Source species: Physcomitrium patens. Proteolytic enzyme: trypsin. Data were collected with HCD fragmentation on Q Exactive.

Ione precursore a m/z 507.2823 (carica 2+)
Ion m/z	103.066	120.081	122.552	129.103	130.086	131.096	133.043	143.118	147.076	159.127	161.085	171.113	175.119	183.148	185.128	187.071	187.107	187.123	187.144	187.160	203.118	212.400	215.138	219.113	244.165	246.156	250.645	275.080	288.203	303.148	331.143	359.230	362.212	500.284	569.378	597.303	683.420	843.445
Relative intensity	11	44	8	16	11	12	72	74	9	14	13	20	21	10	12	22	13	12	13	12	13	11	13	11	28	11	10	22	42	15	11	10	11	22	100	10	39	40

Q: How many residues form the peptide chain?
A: It contains 9 residues.

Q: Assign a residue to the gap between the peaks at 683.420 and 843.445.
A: The gap amounts to 160.025; the matching residue is cysteine (C) with carbamidomethylation at residue mass 160.031.

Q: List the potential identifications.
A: GIC(+57.02)NPIIAR
ID confidence: very high

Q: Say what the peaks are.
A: immonium C(cam) at 133.04; a2 at 143.12; b2 at 171.11; y1 at 175.12; y2 at 246.16; a3 at 303.15; b3 at 331.14; y5 at 569.38; y6 at 683.42; y7 at 843.45